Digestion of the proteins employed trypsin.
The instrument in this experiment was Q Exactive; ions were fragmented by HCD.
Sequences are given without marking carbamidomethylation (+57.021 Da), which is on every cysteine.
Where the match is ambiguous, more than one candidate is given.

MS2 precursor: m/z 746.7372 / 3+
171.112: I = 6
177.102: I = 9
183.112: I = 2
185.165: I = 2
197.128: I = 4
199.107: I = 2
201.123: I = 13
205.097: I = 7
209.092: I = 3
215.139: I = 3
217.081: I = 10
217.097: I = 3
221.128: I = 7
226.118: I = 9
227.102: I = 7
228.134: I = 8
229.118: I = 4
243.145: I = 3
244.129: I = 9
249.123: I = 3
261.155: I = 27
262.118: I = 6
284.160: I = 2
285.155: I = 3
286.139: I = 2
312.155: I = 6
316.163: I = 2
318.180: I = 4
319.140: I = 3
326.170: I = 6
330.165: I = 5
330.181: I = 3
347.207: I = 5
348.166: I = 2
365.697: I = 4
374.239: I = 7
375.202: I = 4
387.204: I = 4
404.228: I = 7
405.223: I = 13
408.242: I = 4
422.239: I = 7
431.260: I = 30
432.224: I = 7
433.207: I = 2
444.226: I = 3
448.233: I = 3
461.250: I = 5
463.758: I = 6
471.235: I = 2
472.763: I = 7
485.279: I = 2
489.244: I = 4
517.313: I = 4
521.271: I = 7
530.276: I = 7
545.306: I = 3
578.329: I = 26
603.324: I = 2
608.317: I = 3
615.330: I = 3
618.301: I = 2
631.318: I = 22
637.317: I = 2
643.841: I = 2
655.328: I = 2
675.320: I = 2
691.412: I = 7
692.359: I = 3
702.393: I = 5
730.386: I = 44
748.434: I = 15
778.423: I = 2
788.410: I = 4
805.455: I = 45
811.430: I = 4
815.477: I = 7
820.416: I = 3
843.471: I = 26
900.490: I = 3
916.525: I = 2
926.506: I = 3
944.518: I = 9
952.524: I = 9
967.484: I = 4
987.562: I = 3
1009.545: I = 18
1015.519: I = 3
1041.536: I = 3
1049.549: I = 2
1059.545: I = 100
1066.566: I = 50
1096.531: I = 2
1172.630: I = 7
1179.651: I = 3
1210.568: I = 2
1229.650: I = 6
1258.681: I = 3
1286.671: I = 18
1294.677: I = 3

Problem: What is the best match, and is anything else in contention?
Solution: TFRPEVLTDIGGFGGLFGLNK (0.99)

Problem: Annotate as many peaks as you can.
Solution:
internal-IG 171.11
internal-GF-CO 177.10
internal-LT-H2O 197.13
internal-PE-CO 199.11
internal-EV-CO 201.12
internal-GF 205.10
internal-PE-H2O 209.09
internal-LT 215.14
internal-TD 217.08
a2 221.13
internal-PE 227.10
internal-LN 228.13
internal-EV 229.12
y2-H2O 243.15
y2-NH3 244.13
b2 249.12
y2 261.16
internal-GGF 262.12
internal-GLN 285.16
internal-DIG 286.14
internal-LTD-H2O 312.16
b5^2+ 316.16
internal-GLF 318.18
internal-GGFG 319.14
internal-PEV 326.17
internal-LTD 330.17
b6^2+ 365.70
y3 374.24
internal-IGGF 375.20
b3 405.22
b7^2+ 422.24
y4 431.26
internal-FGLN 432.22
b8-H2O^2+ 463.76
b8^2+ 472.76
b9-H2O^2+ 521.27
b9^2+ 530.28
y5 578.33
a5 603.32
b11^2+ 615.33
b5 631.32
b12^2+ 643.84
internal-PEVLTD 655.33
y6 691.41
a6 702.39
b6 730.39
y7 748.43
y8 805.46
a7 815.48
b7 843.47
a8 916.53
b8-H2O 926.51
b8 944.52
y9 952.52
y10 1009.55
b9-H2O 1041.54
y11-NH3 1049.55
b9 1059.55
y11 1066.57
b10 1172.63
y12 1179.65
b11 1229.65
a12 1258.68
b12 1286.67
y13 1294.68

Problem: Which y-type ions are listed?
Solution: y2, y3, y4, y5, y6, y7, y8, y9, y10, y11, y12 and y13.

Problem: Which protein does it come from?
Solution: Phosphoribosylformylglycinamidine cyclo-ligase (purM, A3DEV1, Acetivibrio thermocellus), residues 28 to 48.

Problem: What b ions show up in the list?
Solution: b2, b3, b5, b6, b7, b8, b9, b10, b11 and b12.